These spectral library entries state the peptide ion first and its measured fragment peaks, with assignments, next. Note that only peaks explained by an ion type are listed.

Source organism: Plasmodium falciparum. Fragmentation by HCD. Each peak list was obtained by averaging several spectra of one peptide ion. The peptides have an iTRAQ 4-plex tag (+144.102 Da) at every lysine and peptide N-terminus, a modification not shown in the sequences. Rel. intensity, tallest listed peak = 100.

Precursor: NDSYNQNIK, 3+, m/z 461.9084
136.076|78 "imm Y"
145.108|12 "whole tag"
259.152|7 "b1"
291.215|100 "y1"
374.179|20 "b2"
404.300|31 "y2"
433.217|6 "a3"
443.203|22 "b3-H2O"
501.316|8 "y3-NH3"
518.343|14 "y3"
596.280|8 "a4"
606.266|13 "b4-H2O"
624.274|13 "b4"
629.376|7 "y4-NH3"
738.318|13 "b5"
ID confidence: 99%

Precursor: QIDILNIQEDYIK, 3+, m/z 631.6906
101.071|7 "imm Q"
136.076|43 "imm Y"
145.108|9 "whole tag"
200.140|10 "internal LN-CO"
228.135|12 "internal LN"
242.151|7 "internal IQ"
251.104|8 "internal DY-CO"
258.109|6 "internal QE"
273.169|12 "b1"
279.099|6 "internal DY"
291.216|100 "y1"
373.137|5 "internal QED"
386.254|9 "b2"
404.301|49 "y2"
461.246|7 "y6-H2O++"
501.281|82 "b3"
567.365|38 "y3"
586.371|5 "a4"
614.366|83 "b4"
682.393|25 "y4"
727.451|37 "b5"
793.425|7 "y5-H2O"
811.436|28 "y5"
841.494|53 "b6"
922.469|13 "y6-NH3"
939.496|10 "y6"
954.579|7 "b7"
ID confidence: 99%

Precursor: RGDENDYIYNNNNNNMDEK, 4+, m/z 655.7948
136.075|73 "imm Y"
145.108|13 "whole tag"
201.099|3 "internal NN-CO"
202.083|6 "internal ND-CO"
216.099|3 "internal EN-CO"
226.083|4 "internal EN-H2O"
229.093|17 "internal NN"
230.079|11 "internal ND"
237.133|7 "b3++"
244.093|5 "internal EN"
278.113|7 "internal YN"
291.215|56 "y1"
343.136|4 "internal NNN"
358.675|6 "b5++"
402.248|26 "y2-H2O"
407.676|5 "b6-NH3++"
416.190|100 "b6++"
420.258|42 "y2"
473.259|7 "b3"
497.722|36 "b7++"
517.274|5 "y3-H2O"
535.286|35 "y3"
554.265|17 "b8++"
602.304|6 "b4"
635.795|4 "b9++"
666.327|13 "y4"
692.817|5 "b10++"
716.344|9 "b5"
763.340|4 "y5-NH3"
780.371|8 "y5"
814.347|3 "b6-NH3"
831.374|36 "b6"
877.382|3 "y6-NH3"
894.410|4 "y6"
994.438|26 "b7"
1079.526|8 "a8"
1107.522|15 "b8"
1270.584|3 "b9"
ID confidence: 99%

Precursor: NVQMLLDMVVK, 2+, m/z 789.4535
145.109|42 "whole tag"
259.152|15 "b1"
291.214|100 "y1"
358.220|9 "b2"
390.283|37 "y2"
486.279|37 "b3"
489.350|14 "y3"
620.392|30 "y4"
730.404|14 "b5"
735.418|12 "y5"
848.508|10 "y6"
958.518|8 "b7"
ID confidence: 99%